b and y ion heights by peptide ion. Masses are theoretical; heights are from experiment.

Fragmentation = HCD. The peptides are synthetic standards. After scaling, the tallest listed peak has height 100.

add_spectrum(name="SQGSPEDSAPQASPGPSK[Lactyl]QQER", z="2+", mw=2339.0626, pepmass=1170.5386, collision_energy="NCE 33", mz_array=[175.1190, 216.0979, 741.3708, 859.3428, 1098.5538, 1185.5858, 1256.6229, 1481.7343, 1639.8035], intensity_array=[12, 11, 12, 10, 100, 29, 19, 84, 10], label=["y1", "b2", "y13^2+", "b9", "y9", "y10", "y11", "y13", "y15"])

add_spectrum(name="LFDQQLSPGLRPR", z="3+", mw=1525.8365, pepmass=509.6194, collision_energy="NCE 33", mz_array=[175.1190, 261.1598, 272.1717, 348.2192, 376.1867, 391.7352, 428.2728, 448.2773, 512.3065, 576.3358, 598.3784, 633.8493, 695.4311, 707.3835, 782.4631, 895.5472, 1023.6058], intensity_array=[19, 10, 7, 16, 4, 25, 1, 22, 25, 50, 1, 100, 12, 47, 8, 5, 2], label=["y1", "b2", "y2", "y6^2+", "b3", "y7^2+", "y3", "y8^2+", "y9^2+", "y10^2+", "y5", "y11^2+", "y6", "y12^2+", "y7", "y8", "y9"])

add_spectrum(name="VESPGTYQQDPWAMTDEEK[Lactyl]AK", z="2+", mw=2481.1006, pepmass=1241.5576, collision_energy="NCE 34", mz_array=[147.1128, 218.1499, 229.1183, 316.1503, 418.2660, 547.3086, 571.2722, 676.3512, 689.3214, 734.3356, 862.3941, 892.4258, 1023.4663, 1083.9861, 1094.5034, 1127.5021, 1280.5828, 1377.6355, 1492.6625, 1620.7211, 1911.8429], intensity_array=[6, 14, 13, 5, 24, 16, 4, 22, 4, 6, 3, 32, 36, 13, 36, 4, 8, 100, 23, 9, 3], label=["y1", "y2", "b2", "b3", "y3", "y4", "b6", "y5", "y11^2+", "b7", "b8", "y7", "y8", "y18^2+", "y9", "y19^2+", "y10", "y11", "y12", "y13", "y15"])

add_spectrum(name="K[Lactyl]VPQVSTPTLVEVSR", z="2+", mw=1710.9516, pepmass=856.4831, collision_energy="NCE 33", mz_array=[175.1190, 262.1510, 300.1918, 361.2194, 450.7611, 490.2620, 525.3031, 589.3304, 594.3351, 624.3715, 702.4145, 706.8908, 803.4622, 900.5149, 1001.5626, 1010.5517, 1088.5946, 1187.6631, 1315.7216, 1412.7744, 1511.8428, 1537.8472], intensity_array=[18, 2, 16, 6, 3, 7, 3, 7, 3, 1, 3, 28, 2, 82, 23, 4, 100, 80, 8, 94, 5, 2], label=["y1", "y2", "b2", "y3", "y8^2+", "y4", "b4", "y5", "y11^2+", "b5", "y6", "y13^2+", "y7", "y8", "y9", "b9", "y10", "y11", "y12", "y13", "y14", "b14"])

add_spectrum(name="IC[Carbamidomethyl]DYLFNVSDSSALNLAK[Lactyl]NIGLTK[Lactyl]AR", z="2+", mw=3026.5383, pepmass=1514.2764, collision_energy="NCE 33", mz_array=[175.1190, 446.2722, 547.3198, 660.4039, 717.4254, 830.5094, 944.5524, 1144.6685, 1215.7056, 1328.7897, 1442.8325, 1555.9166, 1626.9537, 1801.0178, 1916.0447], intensity_array=[22, 20, 27, 16, 100, 20, 47, 38, 56, 19, 46, 20, 24, 27, 18], label=["y1", "y3", "y4", "y5", "y6", "y7", "y8", "y9", "y10", "y11", "y12", "y13", "y14", "y16", "y17"])

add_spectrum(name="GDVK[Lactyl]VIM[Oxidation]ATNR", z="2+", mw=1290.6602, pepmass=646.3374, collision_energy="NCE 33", mz_array=[173.0557, 175.1190, 272.1241, 289.1619, 361.1867, 390.2096, 461.2467, 472.2402, 510.7790, 560.3132, 571.3086, 608.2820, 684.3926, 721.3661, 820.4346, 831.4280, 1003.5129, 1020.5507, 1119.6190], intensity_array=[4, 17, 19, 6, 2, 15, 29, 35, 9, 4, 11, 37, 1, 100, 92, 2, 1, 31, 2], label=["b2", "y1", "b3", "y2", "y6^2+", "y3", "y4", "b4", "y8^2+", "y9^2+", "b5", "y5", "b6", "y6", "y7", "b7", "b9", "y8", "y9"])

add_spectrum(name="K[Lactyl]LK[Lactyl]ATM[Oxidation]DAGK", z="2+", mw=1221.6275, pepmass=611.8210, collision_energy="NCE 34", mz_array=[147.1128, 204.1343, 275.1714, 314.2074, 390.1983, 455.2209, 510.2575, 514.3235, 537.2337, 638.2814, 709.3185, 909.4346, 1022.5187], intensity_array=[30, 31, 27, 46, 12, 13, 81, 65, 17, 37, 80, 100, 35], label=["y1", "y2", "y3", "b2", "y4", "y8^2+", "b8^2+", "b3", "y5", "y6", "y7", "y8", "y9"])

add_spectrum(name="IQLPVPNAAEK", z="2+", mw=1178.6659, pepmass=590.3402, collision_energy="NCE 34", mz_array=[147.1128, 242.1499, 276.1554, 315.1663, 347.1925, 355.2340, 413.2269, 418.2296, 469.7689, 532.2725, 629.3253, 728.3937, 825.4465, 938.5306, 1066.5891], intensity_array=[12, 100, 2, 3, 2, 10, 4, 2, 2, 2, 85, 7, 72, 29, 1], label=["y1", "b2", "y2", "y6^2+", "y3", "b3", "y8^2+", "y4", "y9^2+", "y5", "y6", "y7", "y8", "y9", "y10"])

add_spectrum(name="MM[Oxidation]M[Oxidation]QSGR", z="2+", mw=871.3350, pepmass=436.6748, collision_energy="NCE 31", mz_array=[175.1190, 224.1192, 232.1404, 279.0832, 297.6368, 319.1725, 371.1545, 426.1186, 447.2310, 554.1771, 594.2664, 641.2092, 698.2307, 741.3018], intensity_array=[6, 1, 14, 35, 9, 39, 47, 6, 46, 1, 100, 1, 1, 26], label=["y1", "y4^2+", "y2", "b2", "y5^2+", "y3", "y6^2+", "b3", "y4", "b4", "y5", "b5", "b6", "y6"])

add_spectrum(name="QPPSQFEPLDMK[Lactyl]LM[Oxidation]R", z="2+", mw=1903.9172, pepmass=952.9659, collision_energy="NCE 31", mz_array=[175.1190, 226.1186, 322.1544, 410.2034, 435.2384, 546.2830, 610.8043, 635.3545, 766.3950, 814.3730, 840.4102, 881.4219, 888.9366, 994.5060, 1024.5098, 1091.5587, 1220.6013, 1367.6698, 1495.7284, 1582.7604, 1583.7775, 1679.8131], intensity_array=[54, 9, 15, 35, 24, 29, 1, 26, 59, 6, 22, 28, 45, 8, 4, 100, 46, 46, 2, 3, 1, 25], label=["y1", "b2", "y2", "b4", "y3", "y8^2+", "y9^2+", "y4", "y5", "b7", "y13^2+", "y6", "y14^2+", "y7", "b9", "y8", "y9", "y10", "y11", "y12", "b13", "y13"])

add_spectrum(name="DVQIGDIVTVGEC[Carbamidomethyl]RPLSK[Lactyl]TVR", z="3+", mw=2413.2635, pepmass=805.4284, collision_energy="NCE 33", mz_array=[175.1190, 215.1026, 274.1874, 343.1612, 375.2350, 456.2453, 513.2667, 514.8142, 575.3511, 628.2937, 662.3832, 687.8616, 741.3777, 872.5200, 980.0200, 1120.5833], intensity_array=[27, 60, 3, 100, 2, 9, 3, 2, 1, 5, 3, 5, 3, 18, 50, 31], label=["y1", "b2", "y2", "b3", "y3", "b4", "b5", "y8^2+", "y4", "b6", "y5", "y11^2+", "b7", "y7", "y17^2+", "b20^2+"])